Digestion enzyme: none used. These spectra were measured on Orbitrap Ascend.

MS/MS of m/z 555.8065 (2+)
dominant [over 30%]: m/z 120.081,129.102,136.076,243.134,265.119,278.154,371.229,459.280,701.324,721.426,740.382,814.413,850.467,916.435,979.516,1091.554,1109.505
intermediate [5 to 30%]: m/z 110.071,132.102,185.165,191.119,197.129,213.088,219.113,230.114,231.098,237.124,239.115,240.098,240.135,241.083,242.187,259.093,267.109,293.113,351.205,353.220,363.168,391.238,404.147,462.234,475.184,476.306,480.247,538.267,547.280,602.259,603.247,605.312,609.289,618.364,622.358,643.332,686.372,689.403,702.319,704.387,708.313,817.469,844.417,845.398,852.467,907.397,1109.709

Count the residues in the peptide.
It has 10 residues.

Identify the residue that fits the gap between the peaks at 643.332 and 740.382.
Subtraction gives 97.050, which matches the residue mass of proline (P) (97.053).

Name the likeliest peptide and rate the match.
KELPPGVEEL 99%

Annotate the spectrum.
132.102: y1+
240.135: b2-H2O+
243.134: y2-H2O+
351.205: int. PPGV
353.220: b3-H2O+
371.229: b3+
480.247: int. PPGVE
609.289: int. PPGVEE
622.358: b6+
643.332: y6+
721.426: b7+
740.382: y7+
850.467: b8+
979.516: b9+
Likely interfering peptide: QEYAQVIKM, charge 2, m/z 555.29; its peaks: y2+ 278.154, y3+ 391.238, y5+ 618.364, y6+ 689.403, y7+ 852.467